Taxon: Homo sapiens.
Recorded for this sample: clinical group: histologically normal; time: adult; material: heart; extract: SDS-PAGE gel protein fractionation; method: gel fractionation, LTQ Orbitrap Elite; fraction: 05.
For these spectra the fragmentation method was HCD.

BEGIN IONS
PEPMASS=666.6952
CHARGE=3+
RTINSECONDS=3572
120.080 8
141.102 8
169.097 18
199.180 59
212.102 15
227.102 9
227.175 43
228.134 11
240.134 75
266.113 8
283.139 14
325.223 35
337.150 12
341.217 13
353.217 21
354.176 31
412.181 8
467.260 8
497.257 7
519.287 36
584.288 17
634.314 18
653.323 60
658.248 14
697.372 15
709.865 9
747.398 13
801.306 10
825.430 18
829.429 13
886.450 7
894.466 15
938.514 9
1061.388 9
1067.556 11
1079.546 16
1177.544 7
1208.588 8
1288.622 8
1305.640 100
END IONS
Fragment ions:
519.287: y5
634.314: y6
747.398: y7
894.466: y8
1079.546: y10
1208.588: y11
1305.640: y12
653.323: y12^2
709.865: y13^2
829.429: y16^2
886.450: y17^2
227.175: b2
341.217: b3
1288.622: y12-NH3
199.180: a2
141.102: int. PA-CO
169.097: int. PA
212.102: int. NP
227.102: int. PE
228.134: int. LN
240.134: int. PAA
283.139: int. NPA
353.217: int. PAAI
354.176: int. NPAA
412.181: int. PEGQ
120.080: imm F
Possible identities:
#1 ILNPAAIPEGQFIDSR(+0.98)KGA: 0.95
Precursor error: +2.8 ppm; Explained intensity: 78%; Backbone bonds with an ion: 10 of 18; Source protein: Myosin-7 (MYH7, P12883); Protein positions: 724-742; Measured neutral mass: 1997.064 Da; Residues whose order the peaks leave open: P4-A6, G10-Q11, S15-A19